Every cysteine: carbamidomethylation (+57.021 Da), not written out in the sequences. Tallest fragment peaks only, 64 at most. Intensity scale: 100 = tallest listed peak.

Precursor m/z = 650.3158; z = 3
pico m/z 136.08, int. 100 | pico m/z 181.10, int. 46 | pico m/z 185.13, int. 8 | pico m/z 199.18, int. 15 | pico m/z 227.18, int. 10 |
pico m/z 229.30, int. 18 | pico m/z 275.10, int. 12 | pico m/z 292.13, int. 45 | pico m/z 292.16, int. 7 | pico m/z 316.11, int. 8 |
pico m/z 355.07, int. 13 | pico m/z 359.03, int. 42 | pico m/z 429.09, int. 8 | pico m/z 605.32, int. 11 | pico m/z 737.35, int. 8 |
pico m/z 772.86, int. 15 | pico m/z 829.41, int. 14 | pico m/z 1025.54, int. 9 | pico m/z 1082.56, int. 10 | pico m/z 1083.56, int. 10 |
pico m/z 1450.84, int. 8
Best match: YQIAEDFGEYKTEISR - 90%
Calculated monoisotopic mass: 1947.9214 Da
Mass error: +2.1 ppm
Intensity explained: 58%
Cleavages seen: 6 of 15
From protein: Ubiquitin carboxyl-terminal hydrolase 47 (CELE_T05H10.1, Q22240)
Protein's organism: Caenorhabditis elegans
Measured neutral mass: 1947.926 Da
Peak labels:
pico m/z 136.08, int. 100 immonium Y | pico m/z 181.10, int. 46 unassigned | pico m/z 185.13, int. 8 unassigned | pico m/z 199.18, int. 15 unassigned | pico m/z 227.18, int. 10 unassigned |
pico m/z 229.30, int. 18 unassigned | pico m/z 275.10, int. 12 b2-NH3 | pico m/z 292.13, int. 45 b2 | pico m/z 292.16, int. 7 unassigned | pico m/z 316.11, int. 8 internal AED |
pico m/z 355.07, int. 13 unassigned | pico m/z 359.03, int. 42 unassigned | pico m/z 429.09, int. 8 unassigned | pico m/z 605.32, int. 11 y5 | pico m/z 737.35, int. 8 y12^2+ |
pico m/z 772.86, int. 15 y13^2+ | pico m/z 829.41, int. 14 y14^2+ | pico m/z 1025.54, int. 9 y8 | pico m/z 1082.56, int. 10 y9 | pico m/z 1083.56, int. 10 y9 iso1 |
pico m/z 1450.84, int. 8 unassigned

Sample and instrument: The biological material was derived from Caenorhabditis elegans. Recorded for this sample: material: whole animals, neuronal proteins labelled by TurboID; genotype: pan-neuronal pkc-1(A160E) gain of function; pan-neuronal TurboID; time: young adult; extract: streptavidin-enriched proteins, total peptides. The sample was digested using trypsin. Measured on Q Exactive HF (HCD).